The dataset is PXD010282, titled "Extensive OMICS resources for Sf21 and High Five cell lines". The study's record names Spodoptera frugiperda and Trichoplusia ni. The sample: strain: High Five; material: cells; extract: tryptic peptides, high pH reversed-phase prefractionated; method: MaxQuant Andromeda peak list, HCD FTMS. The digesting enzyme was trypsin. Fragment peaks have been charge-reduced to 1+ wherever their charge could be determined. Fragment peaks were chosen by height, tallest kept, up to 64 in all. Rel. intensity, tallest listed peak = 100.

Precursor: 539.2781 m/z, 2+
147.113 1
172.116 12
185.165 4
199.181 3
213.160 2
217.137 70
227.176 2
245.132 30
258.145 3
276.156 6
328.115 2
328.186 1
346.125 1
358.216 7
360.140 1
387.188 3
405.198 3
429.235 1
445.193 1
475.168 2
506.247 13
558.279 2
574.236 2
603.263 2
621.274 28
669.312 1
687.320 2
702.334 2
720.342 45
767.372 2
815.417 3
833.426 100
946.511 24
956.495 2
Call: MLLVDTEEK
Confidence: 99%
Theoretical neutral mass: 1076.5424 Da
Error: -0.7 ppm
Cleavages seen: 8 of 8
Species: Trichoplusia ni
Assignments: y1 147.113, y2 276.156, y3 405.198, y4 506.247, y5 621.274, y6 720.342, y7 833.426, y8 946.511, b2 245.132, b3 358.216, y2-H2O 258.145, y3-H2O 387.188, y5-H2O 603.263, y6-H2O 702.334, y7-H2O 815.417, a2 217.137, int(LV-CO) 185.165, int(LL-CO) 199.181, int(LV) 213.160, int(LL) 227.176, int(DTE-H2O) 328.115, int(LVD) 328.186, int(DTE) 346.125, int(TEE) 360.140, int(LVDT) 429.235, int(VDTE) 445.193, int(DTEE) 475.168